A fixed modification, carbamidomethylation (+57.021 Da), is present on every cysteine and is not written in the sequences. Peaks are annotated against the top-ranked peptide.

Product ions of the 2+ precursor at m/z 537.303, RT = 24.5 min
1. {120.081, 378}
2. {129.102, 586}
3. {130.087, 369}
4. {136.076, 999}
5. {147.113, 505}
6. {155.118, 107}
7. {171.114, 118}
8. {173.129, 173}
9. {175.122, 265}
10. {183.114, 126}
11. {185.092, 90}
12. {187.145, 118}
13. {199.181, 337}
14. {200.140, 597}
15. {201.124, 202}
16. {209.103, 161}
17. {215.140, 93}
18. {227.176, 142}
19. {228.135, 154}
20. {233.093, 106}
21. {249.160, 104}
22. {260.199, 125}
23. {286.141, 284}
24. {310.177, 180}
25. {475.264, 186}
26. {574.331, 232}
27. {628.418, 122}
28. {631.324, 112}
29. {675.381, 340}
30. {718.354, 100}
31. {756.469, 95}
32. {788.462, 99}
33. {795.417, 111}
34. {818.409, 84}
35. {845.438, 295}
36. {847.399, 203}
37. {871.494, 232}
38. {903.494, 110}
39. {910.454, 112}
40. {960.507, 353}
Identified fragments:
y1	175.122
y4	475.264
y5	574.331
y6	675.381
y7	788.462
y8	903.494
y9	960.507
b2	171.114
b3	286.141
Top hit: IGDLTVSVNR (prob. 99%)
Modifications: none; Elemental formula: C45H80N14O16; Monoisotopic mass: 1072.5877 Da; Explained intensity: 22%; Backbone bonds with an ion: 7 of 9; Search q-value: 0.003; Measured neutral mass: 1072.591 Da; Termini: one end was not made by the enzyme; Stretches of unproven order: S7-N9

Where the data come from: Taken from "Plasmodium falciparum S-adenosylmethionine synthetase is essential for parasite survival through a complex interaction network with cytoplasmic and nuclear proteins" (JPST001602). Conditions of this sample: organism: Plasmodium falciparum; strain: NF54; extract: streptavidin pull-down of biotinylated proteins; method: nanoLC-MS/MS Orbitrap Exploris 480 DDA positive mode. The sample was digested using trypsin. Fragmentation method: HCD.